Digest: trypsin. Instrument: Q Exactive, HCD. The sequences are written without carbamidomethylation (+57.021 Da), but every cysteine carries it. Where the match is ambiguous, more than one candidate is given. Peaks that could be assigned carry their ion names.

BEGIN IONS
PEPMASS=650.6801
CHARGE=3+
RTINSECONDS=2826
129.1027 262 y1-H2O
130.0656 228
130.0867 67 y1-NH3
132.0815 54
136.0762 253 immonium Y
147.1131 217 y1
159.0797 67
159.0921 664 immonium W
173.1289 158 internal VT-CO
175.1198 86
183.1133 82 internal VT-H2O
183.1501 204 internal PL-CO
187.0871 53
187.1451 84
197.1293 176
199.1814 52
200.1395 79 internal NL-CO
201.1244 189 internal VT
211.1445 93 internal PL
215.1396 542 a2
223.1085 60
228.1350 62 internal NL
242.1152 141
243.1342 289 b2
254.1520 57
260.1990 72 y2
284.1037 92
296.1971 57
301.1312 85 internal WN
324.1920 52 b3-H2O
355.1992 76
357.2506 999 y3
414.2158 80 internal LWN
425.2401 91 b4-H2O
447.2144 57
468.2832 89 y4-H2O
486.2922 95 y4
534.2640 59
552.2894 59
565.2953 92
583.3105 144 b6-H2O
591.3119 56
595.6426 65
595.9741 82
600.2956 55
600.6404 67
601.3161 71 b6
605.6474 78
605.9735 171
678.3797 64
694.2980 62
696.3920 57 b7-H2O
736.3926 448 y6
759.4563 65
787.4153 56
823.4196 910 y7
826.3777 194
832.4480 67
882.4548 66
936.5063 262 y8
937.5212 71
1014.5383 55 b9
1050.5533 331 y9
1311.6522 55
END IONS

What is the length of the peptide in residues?
A total of 17 residues.

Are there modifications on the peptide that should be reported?
None to report.

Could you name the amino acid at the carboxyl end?
That is lysine (K).

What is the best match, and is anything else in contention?
ELVTGTLWNLSSYEPLK - 99%

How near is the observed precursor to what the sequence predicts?
The calculated m/z is 650.6788, so the error is +2.0 ppm.

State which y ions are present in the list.
y1, y2, y3, y4, y6, y7, y8 and y9.

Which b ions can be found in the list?
b2, b6 and b9.